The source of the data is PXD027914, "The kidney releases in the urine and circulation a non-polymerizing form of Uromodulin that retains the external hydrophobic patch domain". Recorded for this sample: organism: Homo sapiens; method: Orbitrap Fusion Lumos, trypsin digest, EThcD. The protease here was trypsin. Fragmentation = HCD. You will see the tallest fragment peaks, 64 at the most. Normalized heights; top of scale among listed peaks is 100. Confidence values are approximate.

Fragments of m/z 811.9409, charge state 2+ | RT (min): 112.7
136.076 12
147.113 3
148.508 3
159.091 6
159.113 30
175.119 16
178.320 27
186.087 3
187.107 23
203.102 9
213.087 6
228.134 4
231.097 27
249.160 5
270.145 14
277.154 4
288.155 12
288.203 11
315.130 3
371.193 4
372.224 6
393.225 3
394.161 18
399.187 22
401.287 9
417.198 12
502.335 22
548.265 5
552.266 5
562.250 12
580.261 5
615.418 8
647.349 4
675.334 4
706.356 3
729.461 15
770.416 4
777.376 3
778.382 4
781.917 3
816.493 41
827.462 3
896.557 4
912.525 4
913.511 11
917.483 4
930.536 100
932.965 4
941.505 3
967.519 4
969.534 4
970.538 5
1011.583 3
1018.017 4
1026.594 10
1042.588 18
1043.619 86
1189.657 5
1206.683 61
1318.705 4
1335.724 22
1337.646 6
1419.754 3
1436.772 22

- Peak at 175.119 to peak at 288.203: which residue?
  A gap of 113.084 fits leucine or isoleucine (L/I), residue mass 113.084.

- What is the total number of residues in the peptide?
  A total of 14 residues.

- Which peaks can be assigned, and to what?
  136.076 -> Imm-Y | 159.113 -> a2 | 175.119 -> y1 | 187.107 -> b2 | 203.102 -> int(TE-CO) | 213.087 -> int(TE-H2O) | 228.134 -> int(LN) | 231.097 -> int(TE) | 249.160 -> int(YL-CO) | 270.145 -> b3-H2O | 277.154 -> int(YL) | 288.155 -> b3 | 288.203 -> y2 | 394.161 -> int(TEY) | 399.187 -> b4-H2O | 401.287 -> y3 | 417.198 -> b4 | 502.335 -> y4 | 552.266 -> a5 | 562.250 -> b5-H2O | 580.261 -> b5 | 615.418 -> y5 | 675.334 -> b6-H2O | 729.461 -> y6 | 816.493 -> y7 | 912.525 -> y8-H2O | 913.511 -> y8-NH3 | 930.536 -> y8 | 1026.594 -> y9-NH3 | 1043.619 -> y9 | 1189.657 -> y10-NH3 | 1206.683 -> y10 | 1318.705 -> y11-NH3 | 1335.724 -> y11 | 1419.754 -> y12-NH3 | 1436.772 -> y12

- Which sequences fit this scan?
  1) SVTEYLNSNITLLR: 99%

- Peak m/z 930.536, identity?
  The peak at m/z 930.536 is the ion y8, which here means the last 8 residues (NSNITLLR), charge 1+.

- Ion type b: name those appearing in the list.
  b2, b3, b4 and b5.